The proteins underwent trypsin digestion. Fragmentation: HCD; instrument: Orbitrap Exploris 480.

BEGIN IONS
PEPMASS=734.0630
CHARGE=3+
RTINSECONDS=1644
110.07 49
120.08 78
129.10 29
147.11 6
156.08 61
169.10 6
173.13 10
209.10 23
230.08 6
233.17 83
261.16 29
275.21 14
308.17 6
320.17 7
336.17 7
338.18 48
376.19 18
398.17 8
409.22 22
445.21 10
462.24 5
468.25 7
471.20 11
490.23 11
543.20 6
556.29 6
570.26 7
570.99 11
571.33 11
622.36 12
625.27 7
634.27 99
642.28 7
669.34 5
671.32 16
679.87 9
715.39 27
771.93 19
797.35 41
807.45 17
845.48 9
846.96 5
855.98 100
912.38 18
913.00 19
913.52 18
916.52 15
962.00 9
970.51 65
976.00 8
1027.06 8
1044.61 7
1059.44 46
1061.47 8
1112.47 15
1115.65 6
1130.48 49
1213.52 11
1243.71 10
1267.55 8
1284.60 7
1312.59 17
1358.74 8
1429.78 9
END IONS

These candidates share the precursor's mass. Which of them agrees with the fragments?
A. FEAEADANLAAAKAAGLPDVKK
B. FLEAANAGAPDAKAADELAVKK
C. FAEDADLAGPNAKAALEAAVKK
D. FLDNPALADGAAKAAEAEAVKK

The answer is D, FLDNPALADGAAKAAEAEAVKK. Number of matched b and y ions: 3 for A, 5 for B, 3 for C and 21 for D.

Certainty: secure, 99%
Ions assigned: 120.08 -> F immonium | 129.10 -> y1-H2O | 147.11 -> y1 | 169.10 -> internal PA | 230.08 -> internal DN | 233.17 -> a2 | 261.16 -> b2 | 275.21 -> y2 | 376.19 -> b3 | 398.17 -> internal DNPA | 462.24 -> a4 | 468.25 -> internal PALAD | 490.23 -> b4 | 570.26 -> b5-NH3 | 622.36 -> y13 2+ | 679.87 -> y14 2+ | 715.39 -> y15 2+ | 771.93 -> y16 2+ | 807.45 -> y17 2+ | 845.48 -> y8 | 855.98 -> y18 2+ | 913.00 -> y19 2+ | 916.52 -> y9 | 962.00 -> y20-NH3 2+ | 970.51 -> y20 2+ | 1027.06 -> y21 2+ | 1044.61 -> y10 | 1115.65 -> y11 | 1243.71 -> y13 | 1358.74 -> y14 | 1429.78 -> y15